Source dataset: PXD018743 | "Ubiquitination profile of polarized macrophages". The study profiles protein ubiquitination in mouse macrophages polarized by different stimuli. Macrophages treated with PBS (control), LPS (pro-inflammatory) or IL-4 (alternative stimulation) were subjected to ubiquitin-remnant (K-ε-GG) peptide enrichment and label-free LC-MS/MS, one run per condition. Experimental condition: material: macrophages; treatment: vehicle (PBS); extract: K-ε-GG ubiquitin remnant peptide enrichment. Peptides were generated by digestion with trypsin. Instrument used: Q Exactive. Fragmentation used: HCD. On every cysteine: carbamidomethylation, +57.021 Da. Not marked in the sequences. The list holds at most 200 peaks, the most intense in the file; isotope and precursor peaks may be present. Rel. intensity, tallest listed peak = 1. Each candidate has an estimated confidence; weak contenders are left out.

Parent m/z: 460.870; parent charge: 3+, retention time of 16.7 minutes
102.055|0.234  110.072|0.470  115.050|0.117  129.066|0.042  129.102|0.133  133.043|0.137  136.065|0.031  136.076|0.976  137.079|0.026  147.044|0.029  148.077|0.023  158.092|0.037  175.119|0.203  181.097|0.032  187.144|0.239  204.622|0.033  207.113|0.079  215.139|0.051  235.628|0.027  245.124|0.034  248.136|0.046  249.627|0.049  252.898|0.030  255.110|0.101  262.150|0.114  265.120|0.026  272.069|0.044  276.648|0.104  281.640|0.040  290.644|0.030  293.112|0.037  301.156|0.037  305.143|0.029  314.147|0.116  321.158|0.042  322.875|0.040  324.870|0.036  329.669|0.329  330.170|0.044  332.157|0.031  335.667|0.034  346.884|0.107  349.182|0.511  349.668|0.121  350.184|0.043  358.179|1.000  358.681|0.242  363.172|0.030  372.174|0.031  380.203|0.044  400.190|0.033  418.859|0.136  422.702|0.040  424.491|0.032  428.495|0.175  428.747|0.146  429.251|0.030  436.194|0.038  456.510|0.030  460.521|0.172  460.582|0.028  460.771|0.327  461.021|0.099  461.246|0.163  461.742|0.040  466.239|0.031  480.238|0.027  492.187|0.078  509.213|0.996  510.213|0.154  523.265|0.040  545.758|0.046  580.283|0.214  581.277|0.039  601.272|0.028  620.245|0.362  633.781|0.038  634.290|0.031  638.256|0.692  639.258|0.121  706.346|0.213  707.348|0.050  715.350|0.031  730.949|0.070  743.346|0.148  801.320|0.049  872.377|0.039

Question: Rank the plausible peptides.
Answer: HK[GG]EAYECSSR
Est. probability: 99%

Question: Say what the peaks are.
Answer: 175.12: y1 | 262.15: y2 | 349.18: y3 | 509.21: y4 | 255.11: y4^2+ | 638.26: y5 | 801.32: y6 | 380.20: b2 | 580.28: b4 | 290.64: b4^2+ | 743.35: b5 | 372.17: b5^2+ | 158.09: y1-17 | 245.12: y2-17 | 332.16: y3-17 | 492.19: y4-17 | 620.25: y5-18 | 281.64: b4-18^2+ | 715.35: a5 | 265.12: internal-YE-28 | 293.11: internal-YE | 102.06: E immonium | 110.07: H immonium | 133.04: C(cam) immonium | 136.08: Y immonium | 137.08: Y immonium M+1 | 350.18: y3 M+1 | 510.21: y4 M+1 | 639.26: y5 M+1

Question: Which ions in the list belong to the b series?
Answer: b2, b4 and b5.